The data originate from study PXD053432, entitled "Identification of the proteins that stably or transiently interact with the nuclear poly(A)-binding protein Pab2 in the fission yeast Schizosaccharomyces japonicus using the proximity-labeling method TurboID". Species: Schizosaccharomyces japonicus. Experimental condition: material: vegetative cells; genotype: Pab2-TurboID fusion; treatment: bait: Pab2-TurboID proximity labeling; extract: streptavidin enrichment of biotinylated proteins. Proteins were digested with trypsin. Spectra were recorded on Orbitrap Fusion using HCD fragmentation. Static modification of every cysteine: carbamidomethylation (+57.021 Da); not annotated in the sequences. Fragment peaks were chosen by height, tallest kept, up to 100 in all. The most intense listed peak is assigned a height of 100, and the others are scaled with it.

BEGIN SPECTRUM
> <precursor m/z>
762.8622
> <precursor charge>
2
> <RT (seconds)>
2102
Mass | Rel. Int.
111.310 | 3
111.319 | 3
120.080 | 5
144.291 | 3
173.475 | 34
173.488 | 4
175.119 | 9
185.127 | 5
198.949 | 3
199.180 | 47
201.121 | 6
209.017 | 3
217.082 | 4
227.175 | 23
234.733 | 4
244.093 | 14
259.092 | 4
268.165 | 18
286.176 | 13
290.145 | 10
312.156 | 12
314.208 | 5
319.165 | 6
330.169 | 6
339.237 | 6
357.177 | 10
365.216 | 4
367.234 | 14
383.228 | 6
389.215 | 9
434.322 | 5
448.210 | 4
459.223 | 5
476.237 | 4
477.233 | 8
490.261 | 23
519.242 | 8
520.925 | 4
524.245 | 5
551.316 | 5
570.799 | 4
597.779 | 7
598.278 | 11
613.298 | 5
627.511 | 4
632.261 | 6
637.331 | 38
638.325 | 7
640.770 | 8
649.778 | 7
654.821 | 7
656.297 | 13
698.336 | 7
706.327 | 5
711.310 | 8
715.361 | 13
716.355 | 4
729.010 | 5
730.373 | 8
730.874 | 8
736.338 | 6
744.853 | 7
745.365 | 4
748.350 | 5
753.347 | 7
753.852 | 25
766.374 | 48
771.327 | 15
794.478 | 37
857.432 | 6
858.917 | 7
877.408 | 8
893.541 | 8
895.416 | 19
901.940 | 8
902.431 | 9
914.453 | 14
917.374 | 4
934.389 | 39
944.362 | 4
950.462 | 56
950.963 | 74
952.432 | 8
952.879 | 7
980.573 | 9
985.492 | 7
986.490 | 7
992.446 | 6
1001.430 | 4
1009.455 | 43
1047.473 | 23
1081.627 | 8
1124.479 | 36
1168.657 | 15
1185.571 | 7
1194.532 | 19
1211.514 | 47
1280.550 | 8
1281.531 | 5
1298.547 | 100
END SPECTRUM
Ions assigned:
* 175.12 = y1
* 290.15 = y2
* 389.22 = y3
* 490.26 = y4
* 637.33 = y5
* 766.37 = y6
* 895.42 = y7
* 448.21 = y7^2
* 1009.46 = y8
* 1124.48 = y9
* 1211.51 = y10
* 1298.55 = y11
* 649.78 = y11^2
* 706.33 = y12^2
* 227.18 = b2
* 314.21 = b3
* 877.41 = y7-H2O
* 1280.55 = y11-H2O
* 1281.53 = y11-NH3
* 640.77 = y11-H2O^2
* 383.23 = b4-H2O
* 199.18 = a2
* 753.85 = parent-H2O^2
* 244.09 = NE internal
* 259.09 = EE internal
* 477.23 = EFTV internal
* 120.08 = immonium F
Ranked matches:
1. LLSSDNEEFTVDR [99%]
Mods: none; Chemical formula: C64H101N17O26; Monoisotopic mass: 1523.7104 Da; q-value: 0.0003; Order taken from the database: none